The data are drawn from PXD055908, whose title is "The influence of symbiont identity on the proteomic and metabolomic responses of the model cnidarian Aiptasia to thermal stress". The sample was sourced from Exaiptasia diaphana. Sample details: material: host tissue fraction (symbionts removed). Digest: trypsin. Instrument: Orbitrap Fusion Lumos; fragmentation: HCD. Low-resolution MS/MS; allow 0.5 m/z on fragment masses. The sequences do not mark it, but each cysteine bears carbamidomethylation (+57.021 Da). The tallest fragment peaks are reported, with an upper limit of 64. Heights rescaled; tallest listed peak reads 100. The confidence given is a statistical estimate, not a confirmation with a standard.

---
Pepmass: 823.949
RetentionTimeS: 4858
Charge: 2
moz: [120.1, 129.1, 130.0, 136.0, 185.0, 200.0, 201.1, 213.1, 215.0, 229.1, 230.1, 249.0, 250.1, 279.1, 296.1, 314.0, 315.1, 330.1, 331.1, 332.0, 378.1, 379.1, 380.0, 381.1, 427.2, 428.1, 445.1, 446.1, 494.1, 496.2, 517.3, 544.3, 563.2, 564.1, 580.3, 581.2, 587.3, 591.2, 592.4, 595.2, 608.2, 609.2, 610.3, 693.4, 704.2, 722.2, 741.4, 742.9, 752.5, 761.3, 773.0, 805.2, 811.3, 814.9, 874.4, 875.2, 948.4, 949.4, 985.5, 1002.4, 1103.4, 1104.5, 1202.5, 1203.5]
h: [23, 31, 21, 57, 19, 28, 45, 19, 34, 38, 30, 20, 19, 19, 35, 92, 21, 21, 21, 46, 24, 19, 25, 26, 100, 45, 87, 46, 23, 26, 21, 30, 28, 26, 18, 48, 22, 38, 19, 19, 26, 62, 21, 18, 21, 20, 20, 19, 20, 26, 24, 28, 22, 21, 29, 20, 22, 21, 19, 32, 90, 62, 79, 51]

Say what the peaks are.
y4 at 517.3, y6 at 761.3, y7 at 874.4, y8 at 1002.4, y9 at 1103.4, y10 at 1202.5, y13++ at 752.5, b3 at 332.0, b4 at 445.1, b5 at 544.3, b3-H2O at 314.0, b4-H2O at 427.2, precursor-H2O++ at 814.9, y7 isotope at 875.2, y9 isotope at 1104.5, y10 isotope at 1203.5

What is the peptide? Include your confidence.
[Acetyl]-TSTIVTQIEDIEKK
Chance of being right: 0.99

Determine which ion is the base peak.
m/z 427.2: b4-H2O, the first 4 residues (TSTI), charge 1+ after loss of water.